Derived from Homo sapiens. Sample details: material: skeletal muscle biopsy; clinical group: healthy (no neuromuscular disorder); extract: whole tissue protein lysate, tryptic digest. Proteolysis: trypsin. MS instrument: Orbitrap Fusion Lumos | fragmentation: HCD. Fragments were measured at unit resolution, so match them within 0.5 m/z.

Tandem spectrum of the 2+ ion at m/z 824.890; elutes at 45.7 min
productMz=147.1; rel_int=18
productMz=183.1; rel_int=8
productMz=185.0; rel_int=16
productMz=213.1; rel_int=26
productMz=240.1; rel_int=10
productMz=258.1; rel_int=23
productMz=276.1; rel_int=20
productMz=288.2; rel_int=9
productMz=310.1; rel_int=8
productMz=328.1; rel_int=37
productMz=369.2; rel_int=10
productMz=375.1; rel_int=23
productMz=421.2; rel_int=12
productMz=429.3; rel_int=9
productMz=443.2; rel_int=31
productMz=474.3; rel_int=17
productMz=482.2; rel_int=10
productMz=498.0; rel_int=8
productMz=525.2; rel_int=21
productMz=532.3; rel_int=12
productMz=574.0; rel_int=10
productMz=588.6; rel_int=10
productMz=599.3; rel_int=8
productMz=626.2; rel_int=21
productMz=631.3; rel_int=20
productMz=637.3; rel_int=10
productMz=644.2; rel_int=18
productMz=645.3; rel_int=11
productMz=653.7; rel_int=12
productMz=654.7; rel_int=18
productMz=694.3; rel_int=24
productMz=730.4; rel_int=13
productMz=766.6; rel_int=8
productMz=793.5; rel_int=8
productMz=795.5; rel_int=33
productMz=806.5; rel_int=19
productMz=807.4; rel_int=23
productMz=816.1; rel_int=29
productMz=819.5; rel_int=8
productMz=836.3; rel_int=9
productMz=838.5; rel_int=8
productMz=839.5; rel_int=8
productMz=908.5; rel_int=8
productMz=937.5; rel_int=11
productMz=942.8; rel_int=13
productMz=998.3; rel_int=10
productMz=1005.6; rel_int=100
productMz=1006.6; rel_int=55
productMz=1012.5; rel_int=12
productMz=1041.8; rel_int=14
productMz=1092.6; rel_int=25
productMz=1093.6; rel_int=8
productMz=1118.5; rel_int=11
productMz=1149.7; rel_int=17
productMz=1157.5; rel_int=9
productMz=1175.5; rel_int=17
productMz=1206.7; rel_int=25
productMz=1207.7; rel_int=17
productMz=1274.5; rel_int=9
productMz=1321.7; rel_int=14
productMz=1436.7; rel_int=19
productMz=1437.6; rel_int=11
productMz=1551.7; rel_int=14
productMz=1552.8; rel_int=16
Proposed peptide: PDDDGGSPLTGYVVEK 99%
Molecular formula: C71H109N17O28
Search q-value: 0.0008
Measured neutral mass: 1647.765 Da
Cleavage: one end was not made by the enzyme
Order not fixed by the main ion series: none
Peaks accounted for: {"147.1": "y1", "185.0": "a2", "213.1": "b2", "258.1": "y2-H2O", "276.1": "y2", "310.1": "b3-H2O", "328.1": "b3", "375.1": "y3", "443.2": "b4", "474.3": "y4", "482.2": "b5-H2O", "626.2": "b7-H2O", "637.3": "y5", "644.2": "b7", "694.3": "y6", "795.5": "y7", "816.1": "p-H2O^2", "836.3": "b9-H2O", "908.5": "y8", "1005.6": "y9", "1006.6": "y9 iso1", "1012.5": "b11", "1092.6": "y10", "1093.6": "y10 iso1", "1149.7": "y11", "1157.5": "b12-H2O", "1175.5": "b12", "1206.7": "y12", "1207.7": "y12 iso1", "1274.5": "b13", "1321.7": "y13", "1436.7": "y14", "1437.6": "y14 iso1", "1551.7": "y15", "1552.8": "y15 iso1"}